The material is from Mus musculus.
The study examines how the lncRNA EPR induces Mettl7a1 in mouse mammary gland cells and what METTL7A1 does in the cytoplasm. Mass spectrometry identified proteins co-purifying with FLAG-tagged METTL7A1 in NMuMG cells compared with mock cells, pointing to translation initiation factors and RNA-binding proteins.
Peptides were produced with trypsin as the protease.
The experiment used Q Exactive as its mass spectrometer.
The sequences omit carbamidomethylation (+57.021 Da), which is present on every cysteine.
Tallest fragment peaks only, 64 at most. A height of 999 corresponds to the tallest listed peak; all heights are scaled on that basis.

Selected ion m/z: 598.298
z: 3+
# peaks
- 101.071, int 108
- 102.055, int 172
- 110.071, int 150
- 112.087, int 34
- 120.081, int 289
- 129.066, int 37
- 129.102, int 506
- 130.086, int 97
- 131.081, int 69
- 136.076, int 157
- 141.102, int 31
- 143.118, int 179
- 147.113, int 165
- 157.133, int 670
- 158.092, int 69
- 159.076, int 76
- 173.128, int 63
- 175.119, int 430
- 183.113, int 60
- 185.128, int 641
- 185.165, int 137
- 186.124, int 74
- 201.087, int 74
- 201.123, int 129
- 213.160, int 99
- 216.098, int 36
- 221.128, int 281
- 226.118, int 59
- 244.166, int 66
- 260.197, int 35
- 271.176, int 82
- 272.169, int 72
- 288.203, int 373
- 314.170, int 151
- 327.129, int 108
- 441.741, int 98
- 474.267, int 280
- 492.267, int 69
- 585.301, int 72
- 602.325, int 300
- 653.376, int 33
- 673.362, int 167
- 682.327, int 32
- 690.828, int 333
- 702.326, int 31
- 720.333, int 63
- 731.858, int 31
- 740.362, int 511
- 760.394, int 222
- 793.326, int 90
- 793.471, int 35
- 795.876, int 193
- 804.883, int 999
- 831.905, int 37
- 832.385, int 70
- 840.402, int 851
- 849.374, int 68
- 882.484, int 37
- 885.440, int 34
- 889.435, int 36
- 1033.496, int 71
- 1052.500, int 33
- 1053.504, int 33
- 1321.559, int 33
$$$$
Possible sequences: {"LAEVGRDYESAQGEIR": "very high, 99%"}
Modified residues: none | Theoretical neutral mass: 1791.8751 Da | Cleavages seen: 12 of 15 | Source protein: Uveal autoantigen with coiled-coil domains and ankyrin repeats (Uaca, Q8CGB3) | Position in protein: 655-670 | Protein's organism: Mus musculus
Labelled peaks: 101.071 -> Imm-Q, 102.055 -> Imm-E, 112.087 -> Imm-R-NH3, 131.081 -> internal SA-CO, 136.076 -> Imm-Y, 157.133 -> a2, 158.092 -> y1-NH3, 159.076 -> internal SA, 175.119 -> y1, 185.128 -> b2, 201.087 -> internal AE, 271.176 -> y2-NH3, 288.203 -> y2, 314.170 -> b3, 474.267 -> y4, 585.301 -> y5-NH3, 602.325 -> y5, 673.362 -> y6, 690.828 -> y12++, 740.362 -> y13++, 760.394 -> y7, 795.876 -> y14-H2O++, 804.883 -> y14++, 840.402 -> y15++, 889.435 -> y8, 1033.496 -> b9, 1052.500 -> y9, 1053.504 -> y9 13C